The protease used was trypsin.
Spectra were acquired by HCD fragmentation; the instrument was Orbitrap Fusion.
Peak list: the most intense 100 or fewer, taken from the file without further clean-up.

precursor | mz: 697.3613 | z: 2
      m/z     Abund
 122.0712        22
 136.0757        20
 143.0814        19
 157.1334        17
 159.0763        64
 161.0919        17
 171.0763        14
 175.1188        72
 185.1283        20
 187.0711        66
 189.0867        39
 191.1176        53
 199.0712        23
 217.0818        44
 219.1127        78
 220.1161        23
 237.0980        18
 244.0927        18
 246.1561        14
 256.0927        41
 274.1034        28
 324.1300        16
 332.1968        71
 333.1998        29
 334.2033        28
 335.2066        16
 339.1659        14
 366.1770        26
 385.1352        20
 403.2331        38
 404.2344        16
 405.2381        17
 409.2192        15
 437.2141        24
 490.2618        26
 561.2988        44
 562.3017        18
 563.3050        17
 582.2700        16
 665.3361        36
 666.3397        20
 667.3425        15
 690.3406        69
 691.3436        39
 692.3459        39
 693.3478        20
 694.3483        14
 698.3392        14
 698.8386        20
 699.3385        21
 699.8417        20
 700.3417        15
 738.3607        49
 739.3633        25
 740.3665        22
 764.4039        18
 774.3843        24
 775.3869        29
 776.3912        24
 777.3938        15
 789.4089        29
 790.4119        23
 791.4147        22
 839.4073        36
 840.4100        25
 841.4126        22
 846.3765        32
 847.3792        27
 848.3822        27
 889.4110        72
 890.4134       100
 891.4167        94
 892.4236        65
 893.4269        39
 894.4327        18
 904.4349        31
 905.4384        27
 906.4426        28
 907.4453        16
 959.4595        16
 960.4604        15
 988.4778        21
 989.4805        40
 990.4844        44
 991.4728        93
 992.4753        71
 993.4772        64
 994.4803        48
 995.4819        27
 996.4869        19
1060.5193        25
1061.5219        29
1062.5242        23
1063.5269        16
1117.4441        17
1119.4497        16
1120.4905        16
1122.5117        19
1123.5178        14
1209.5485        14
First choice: RFVSDVEASAGAGK
Assignment confidence: moderate
Observed mass: 1392.708 Da
Interpreted peaks: 403.2331: y5+ | 490.2618: y6+ +S | 561.2988: y7+ +A | 690.3406: y8+ +E | 789.4089: y9+ +V | 404.2344: y5+ isotope | 562.3017: y7+ isotope | 691.3436: y8+ isotope | 790.4119: y9+ isotope | 791.4147: y9+ 2nd isotope